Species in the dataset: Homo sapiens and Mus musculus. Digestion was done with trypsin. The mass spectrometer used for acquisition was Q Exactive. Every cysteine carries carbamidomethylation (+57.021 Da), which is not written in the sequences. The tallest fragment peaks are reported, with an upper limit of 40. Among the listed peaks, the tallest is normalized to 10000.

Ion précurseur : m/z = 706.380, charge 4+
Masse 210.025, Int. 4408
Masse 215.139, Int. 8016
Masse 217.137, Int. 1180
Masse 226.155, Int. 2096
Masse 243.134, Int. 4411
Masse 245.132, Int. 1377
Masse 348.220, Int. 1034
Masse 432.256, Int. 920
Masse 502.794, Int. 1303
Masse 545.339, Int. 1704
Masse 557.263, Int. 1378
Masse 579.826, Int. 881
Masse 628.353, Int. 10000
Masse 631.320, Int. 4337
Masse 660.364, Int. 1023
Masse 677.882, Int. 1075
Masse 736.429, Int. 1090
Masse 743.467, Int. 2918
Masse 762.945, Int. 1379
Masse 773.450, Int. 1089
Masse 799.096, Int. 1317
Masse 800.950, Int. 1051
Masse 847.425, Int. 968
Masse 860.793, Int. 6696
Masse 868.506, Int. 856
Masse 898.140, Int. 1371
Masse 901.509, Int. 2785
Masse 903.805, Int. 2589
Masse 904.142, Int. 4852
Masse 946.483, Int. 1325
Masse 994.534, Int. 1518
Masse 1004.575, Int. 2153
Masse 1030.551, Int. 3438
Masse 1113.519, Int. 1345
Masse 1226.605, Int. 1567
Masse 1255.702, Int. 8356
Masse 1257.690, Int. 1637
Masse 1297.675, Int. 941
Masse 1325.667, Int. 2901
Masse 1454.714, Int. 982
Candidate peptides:
1. LEGEDSARETPIGLVPKEGALDLSGLR - 0.90
Modifications: none
Monoisotopic mass: 2821.4822 Da
Explained intensity: 61%
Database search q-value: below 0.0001
Source protein: Phosphoenolpyruvate carboxykinase [GTP], mitochondrial (PCK2, Q16822)
Protein positions: 562-588
Organism: Homo sapiens
Residues whose order the peaks leave open: G3-I12, G13-L14, G19-A20, S24-R27
Fragment assignments:
a2	215.139
int PK	226.155
b2	243.134
y4	432.256
y5	545.339
y11^2	579.826
y12^2	628.353
y6	660.364
y13^2	677.882
y15^2	762.945
y7	773.450
y25^3	860.793
y9	901.509
y26^3	903.805
y26^3 iso1	904.142
y10	1030.551
y12	1255.702